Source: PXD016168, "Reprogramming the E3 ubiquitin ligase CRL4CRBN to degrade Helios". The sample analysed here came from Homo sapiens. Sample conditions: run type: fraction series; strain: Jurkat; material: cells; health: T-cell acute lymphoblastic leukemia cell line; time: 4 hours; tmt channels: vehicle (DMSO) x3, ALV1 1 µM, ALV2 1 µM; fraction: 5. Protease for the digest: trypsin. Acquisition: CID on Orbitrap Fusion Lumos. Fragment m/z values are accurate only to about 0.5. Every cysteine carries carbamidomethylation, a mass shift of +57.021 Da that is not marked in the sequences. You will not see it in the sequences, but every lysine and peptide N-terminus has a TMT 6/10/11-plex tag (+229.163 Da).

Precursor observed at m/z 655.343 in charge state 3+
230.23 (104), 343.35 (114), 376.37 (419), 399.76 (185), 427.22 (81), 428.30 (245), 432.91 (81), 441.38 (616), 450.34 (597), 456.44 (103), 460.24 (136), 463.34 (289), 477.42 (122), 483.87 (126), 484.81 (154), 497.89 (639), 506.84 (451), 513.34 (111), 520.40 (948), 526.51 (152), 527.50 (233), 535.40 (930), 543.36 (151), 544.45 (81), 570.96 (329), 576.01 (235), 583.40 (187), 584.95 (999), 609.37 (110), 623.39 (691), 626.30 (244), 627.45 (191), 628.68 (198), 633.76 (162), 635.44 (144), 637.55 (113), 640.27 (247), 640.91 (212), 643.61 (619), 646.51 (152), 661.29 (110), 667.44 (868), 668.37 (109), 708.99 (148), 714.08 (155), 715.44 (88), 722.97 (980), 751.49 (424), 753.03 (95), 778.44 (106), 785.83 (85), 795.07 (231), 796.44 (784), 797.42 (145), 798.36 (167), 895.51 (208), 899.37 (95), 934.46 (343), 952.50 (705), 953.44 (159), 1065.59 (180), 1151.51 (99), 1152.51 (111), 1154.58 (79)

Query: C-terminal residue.
It is lysine (K).

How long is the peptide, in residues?
Residues: 14.

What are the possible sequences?
DDSNHTIGVEFGSK
Certainty: 99%
Runners-up: none

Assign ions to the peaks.
y1 (376.37); b5(2+) (399.76); b6(2+) (450.34); b2 (460.24); y2 (463.34); b7-H2O(2+) (497.89); b7(2+) (506.84); y3 (520.40); b8-H2O(2+) (526.51); b8(2+) (535.40); b9-H2O(2+) (576.01); b9(2+) (584.95); b4 (661.29); y4 (667.44); y4 13C (668.37); b11-H2O(2+) (714.08); b11(2+) (722.97); b12(2+) (751.49); y12(2+) (753.03); y5-H2O (778.44); b13(2+) (795.07); y5 (796.44); y5 13C (797.42); b5 (798.36); y6 (895.51); b6 (899.37); y7 (952.50); y7 13C (953.44); y8 (1065.59)